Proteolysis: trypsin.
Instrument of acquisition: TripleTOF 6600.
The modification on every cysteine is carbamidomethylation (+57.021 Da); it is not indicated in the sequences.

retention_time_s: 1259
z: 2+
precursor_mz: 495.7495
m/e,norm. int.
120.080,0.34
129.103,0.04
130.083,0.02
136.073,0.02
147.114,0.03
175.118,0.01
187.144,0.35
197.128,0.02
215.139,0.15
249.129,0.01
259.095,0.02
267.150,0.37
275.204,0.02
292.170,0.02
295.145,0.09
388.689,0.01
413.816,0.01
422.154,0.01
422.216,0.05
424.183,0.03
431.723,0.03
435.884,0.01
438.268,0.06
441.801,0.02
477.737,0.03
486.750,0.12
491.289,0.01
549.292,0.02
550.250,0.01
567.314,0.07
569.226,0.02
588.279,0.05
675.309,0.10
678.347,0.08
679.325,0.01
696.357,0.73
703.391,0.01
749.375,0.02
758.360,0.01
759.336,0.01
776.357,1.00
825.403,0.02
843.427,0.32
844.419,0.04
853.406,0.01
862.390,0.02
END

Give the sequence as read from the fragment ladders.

The precursor appears at m/z 495.7495 with charge 2+; its neutral mass is 989.484 Da.

The y ions, taken from the C-terminus, build up from water plus a proton (19.018):
y1 147.114: +128.096 = K
y2 275.204: +128.090 = K
y3 438.268: +163.064 = Y
y4 567.314: +129.046 = E
y5 696.357: +129.043 = E
y6 843.427: +147.070 = F
Spacing between the final y ion and MH+: 147.06 = F

b ladder (N-terminus first), start = proton (1.007):
b2 295.145: +294.138 = a mass that would fit F + F
b3 424.183: +129.038 = E

The matched sequence, FFEEYKK, has a theoretical mass of 989.486 Da.

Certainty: 0.99
Explained peaks: 120.080 immonium F; 129.103 y1-H2O; 136.073 immonium Y; 147.114 y1; 267.150 a2; 275.204 y2; 295.145 b2; 422.154 internal-EEY; 422.216 y6++; 424.183 b3; 438.268 y3; 486.750 precursor-H2O++; 550.250 internal-EEYK; 567.314 y4; 569.226 internal-FEEY; 678.347 y5-H2O; 679.325 y5-NH3; 696.357 y5; 825.403 y6-H2O; 843.427 y6